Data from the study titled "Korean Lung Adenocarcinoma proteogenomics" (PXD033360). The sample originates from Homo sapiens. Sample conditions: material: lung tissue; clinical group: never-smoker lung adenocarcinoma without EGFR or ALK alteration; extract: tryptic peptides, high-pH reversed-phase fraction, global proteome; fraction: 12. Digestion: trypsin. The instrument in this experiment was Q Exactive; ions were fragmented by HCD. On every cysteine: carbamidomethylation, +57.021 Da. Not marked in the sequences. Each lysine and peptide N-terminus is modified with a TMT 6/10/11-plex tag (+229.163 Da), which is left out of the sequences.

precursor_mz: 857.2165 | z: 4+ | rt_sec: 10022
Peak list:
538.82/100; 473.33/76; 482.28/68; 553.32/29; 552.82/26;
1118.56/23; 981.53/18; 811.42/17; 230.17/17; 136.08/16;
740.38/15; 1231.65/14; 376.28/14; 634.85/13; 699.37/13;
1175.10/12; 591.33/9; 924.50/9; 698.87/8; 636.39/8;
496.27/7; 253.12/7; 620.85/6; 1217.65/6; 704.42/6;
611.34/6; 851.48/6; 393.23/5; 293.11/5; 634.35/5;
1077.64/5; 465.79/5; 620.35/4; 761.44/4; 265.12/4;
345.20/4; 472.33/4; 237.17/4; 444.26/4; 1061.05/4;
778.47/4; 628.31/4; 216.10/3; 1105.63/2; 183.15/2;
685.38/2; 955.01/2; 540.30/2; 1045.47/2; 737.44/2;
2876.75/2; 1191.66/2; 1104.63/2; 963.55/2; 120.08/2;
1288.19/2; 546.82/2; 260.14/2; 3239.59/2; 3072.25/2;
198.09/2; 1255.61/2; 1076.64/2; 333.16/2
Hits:
#1 YFAEALGPLQSFQARPDDLLINTYPK	99%
Chemical formula: C154[13C]8H247N35[15N]2O44
Calculated mass: 3424.8437 Da
Precursor error: -2.0 ppm
Intensity explained: 42%
Cleavages seen: 18 of 25
Order not fixed by the main ion series: P8-L9, Q10-R15, P16-D17
What each peak is:
120.08 F immonium
136.08 Y immonium
230.17 whole tag
237.17 y2++
376.28 y1
393.23 b1
473.33 y2
540.30 b2
611.34 b3
636.39 y3
737.44 y4
740.38 b4
811.42 b5
851.48 y5
924.50 b6
955.01 b15++
981.53 b7
1061.05 b17++
1118.56 b18++
1175.10 b19++
1191.66 b9
1231.65 b20++
1288.19 b21++